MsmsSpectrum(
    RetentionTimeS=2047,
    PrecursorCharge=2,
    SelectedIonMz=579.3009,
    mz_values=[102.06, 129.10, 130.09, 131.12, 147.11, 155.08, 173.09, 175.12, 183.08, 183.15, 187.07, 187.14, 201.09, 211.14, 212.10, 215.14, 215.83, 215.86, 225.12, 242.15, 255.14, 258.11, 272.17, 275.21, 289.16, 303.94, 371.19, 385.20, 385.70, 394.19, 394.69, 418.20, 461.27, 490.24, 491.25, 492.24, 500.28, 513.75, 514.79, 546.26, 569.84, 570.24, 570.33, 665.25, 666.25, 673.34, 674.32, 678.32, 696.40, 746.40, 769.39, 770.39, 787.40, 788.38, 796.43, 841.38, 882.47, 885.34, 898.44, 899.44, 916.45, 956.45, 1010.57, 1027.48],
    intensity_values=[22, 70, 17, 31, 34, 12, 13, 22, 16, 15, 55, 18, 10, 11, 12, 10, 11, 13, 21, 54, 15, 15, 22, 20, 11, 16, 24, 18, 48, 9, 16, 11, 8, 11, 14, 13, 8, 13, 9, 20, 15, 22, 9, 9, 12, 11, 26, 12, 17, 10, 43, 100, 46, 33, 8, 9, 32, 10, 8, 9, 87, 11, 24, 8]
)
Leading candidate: LQELQQENR
Est. probability: 99%
Other contenders: none
Modifications: none | Error: +3.1 ppm | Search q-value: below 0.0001 | From protein: A-kinase anchor protein 9 (Akap9, Q70FJ1) | Location: 2204-2212 | Observed mass: 1156.587 Da | Order not shown by the fragments: L1-Q2
Ion assignments:
* 175.12 = y1+
* 289.16 = y2+
* 418.20 = y3+
* 546.26 = y4+
* 674.32 = y5+
* 916.45 = y7+
* 242.15 = b2+
* 371.19 = b3+
* 385.70 = y6-NH3++
* 898.44 = y7-H2O+
* 1027.48 = y8-NH3+
* 513.75 = y8-H2O++
* 225.12 = b2-NH3+
* 258.11 = internal QE
* 102.06 = imm(E)
* 899.44 = y7-H2O+ iso1

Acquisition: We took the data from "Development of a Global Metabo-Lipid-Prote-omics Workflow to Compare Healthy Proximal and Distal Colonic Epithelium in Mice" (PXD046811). Sample species: Mus musculus. The sample: genotype: wild type; health: healthy. The digest was prepared with trypsin. Instrument used: Q Exactive HF-X. Fragmentation used: HCD.